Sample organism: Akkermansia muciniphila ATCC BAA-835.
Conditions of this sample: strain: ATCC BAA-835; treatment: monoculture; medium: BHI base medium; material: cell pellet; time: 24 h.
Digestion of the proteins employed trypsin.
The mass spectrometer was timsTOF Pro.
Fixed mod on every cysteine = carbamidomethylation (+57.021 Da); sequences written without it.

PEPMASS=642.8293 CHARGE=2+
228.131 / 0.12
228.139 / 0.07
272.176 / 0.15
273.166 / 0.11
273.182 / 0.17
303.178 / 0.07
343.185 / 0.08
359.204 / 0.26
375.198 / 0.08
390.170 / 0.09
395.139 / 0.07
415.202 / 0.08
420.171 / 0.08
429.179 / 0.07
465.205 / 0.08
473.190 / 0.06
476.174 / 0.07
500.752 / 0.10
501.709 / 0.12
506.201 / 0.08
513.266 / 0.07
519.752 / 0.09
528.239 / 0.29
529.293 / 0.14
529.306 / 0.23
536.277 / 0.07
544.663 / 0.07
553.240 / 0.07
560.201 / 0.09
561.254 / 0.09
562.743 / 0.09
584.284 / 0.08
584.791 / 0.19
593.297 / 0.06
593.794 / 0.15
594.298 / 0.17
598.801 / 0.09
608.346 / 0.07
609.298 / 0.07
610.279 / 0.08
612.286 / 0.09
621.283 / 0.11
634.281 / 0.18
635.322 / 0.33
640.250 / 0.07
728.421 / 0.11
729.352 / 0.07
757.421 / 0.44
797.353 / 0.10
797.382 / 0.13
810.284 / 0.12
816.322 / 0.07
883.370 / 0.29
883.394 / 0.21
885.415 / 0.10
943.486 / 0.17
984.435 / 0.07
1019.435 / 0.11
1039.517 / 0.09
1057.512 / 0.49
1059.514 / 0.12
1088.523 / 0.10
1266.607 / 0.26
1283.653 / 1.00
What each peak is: y2 (272.176), y3 (359.204), y5 (529.306), y7 (757.421), y9 (943.486), y10 (1057.512), y11++ (593.297), b2 (228.131), b5 (528.239), y10-H2O (1039.517), y11-H2O++ (584.284), y11-NH3++ (584.791)
Match: VQNGELDGISPR
Posterior probability: 99%
Mods: none
Chemical formula: C53H89N17O20
Share of listed intensity explained: 28%
Species: Akkermansia muciniphila
Precursor neutral mass: 1283.644 Da